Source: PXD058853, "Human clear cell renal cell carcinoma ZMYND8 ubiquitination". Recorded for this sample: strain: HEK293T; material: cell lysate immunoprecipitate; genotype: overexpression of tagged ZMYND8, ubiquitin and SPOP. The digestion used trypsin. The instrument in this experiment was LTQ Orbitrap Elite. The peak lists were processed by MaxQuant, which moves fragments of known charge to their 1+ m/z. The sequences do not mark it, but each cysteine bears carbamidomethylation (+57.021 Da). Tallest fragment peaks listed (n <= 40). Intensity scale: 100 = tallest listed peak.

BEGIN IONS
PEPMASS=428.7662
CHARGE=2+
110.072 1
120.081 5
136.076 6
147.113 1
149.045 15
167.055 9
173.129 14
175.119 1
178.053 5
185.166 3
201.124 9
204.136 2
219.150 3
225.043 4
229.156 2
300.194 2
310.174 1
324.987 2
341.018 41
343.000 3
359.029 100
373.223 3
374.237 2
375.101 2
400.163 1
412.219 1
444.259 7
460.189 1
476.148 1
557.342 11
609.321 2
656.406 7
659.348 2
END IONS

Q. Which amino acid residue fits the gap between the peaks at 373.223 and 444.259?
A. They sit 71.036 apart, and that matches alanine (A) (residue mass 71.037).

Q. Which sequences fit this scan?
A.
* SLVLAPTR - confident, 98%

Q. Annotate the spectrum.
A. 173.129 [a2]; 557.342 [y5]; 201.124 [b2]; 656.406 [y6]; 444.259 [y4]; 373.223 [y3]; 300.194 [b3]; 175.119 [y1]

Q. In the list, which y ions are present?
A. y1, y3, y4, y5 and y6.